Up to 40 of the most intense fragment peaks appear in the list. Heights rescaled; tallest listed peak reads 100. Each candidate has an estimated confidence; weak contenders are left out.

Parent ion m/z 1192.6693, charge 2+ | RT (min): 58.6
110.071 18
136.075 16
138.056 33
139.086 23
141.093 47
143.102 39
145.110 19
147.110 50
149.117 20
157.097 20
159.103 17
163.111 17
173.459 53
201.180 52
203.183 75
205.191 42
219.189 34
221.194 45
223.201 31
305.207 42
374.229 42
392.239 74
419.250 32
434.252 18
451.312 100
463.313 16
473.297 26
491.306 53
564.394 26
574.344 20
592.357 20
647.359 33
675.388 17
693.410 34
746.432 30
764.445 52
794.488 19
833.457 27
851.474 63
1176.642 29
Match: [iTRAQ8plex]-SVTTASPLDEATLTELK[iTRAQ8plex]
Reliability: very high
Other candidates: none found
Monoisotopic mass: 2383.3307 Da; Precursor error: -2.8 ppm; Matched intensity: 43%; Bonds covered: 10 of 16; Peptide ends: one end was not made by the enzyme
Identified fragments:
- b1, 392.24
- y1, 451.31
- a2, 463.31
- b2-H2O, 473.30
- b2, 491.31
- y2, 564.39
- b3-H2O, 574.34
- b3, 592.36
- b4-H2O, 675.39
- b4, 693.41
- b5-H2O, 746.43
- b5, 764.45
- y4, 794.49
- b6-H2O, 833.46
- b6, 851.47
- b9, 1176.64

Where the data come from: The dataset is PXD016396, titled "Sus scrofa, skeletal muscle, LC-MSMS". Species sampled: Sus scrofa domesticus. Conditions of this sample: run type: fraction series; strain: Duroc x Landrace x Large White crossbred; material: longissimus dorsi skeletal muscle; multiplexed diets: control (1.31% lysine), lysine deficiency (0.83% lysine), lysine rescue, pooled reference; fraction: 12. Proteins were proteolysed with trypsin. The mass spectrometer used was Orbitrap Fusion, with HCD as the fragmentation method.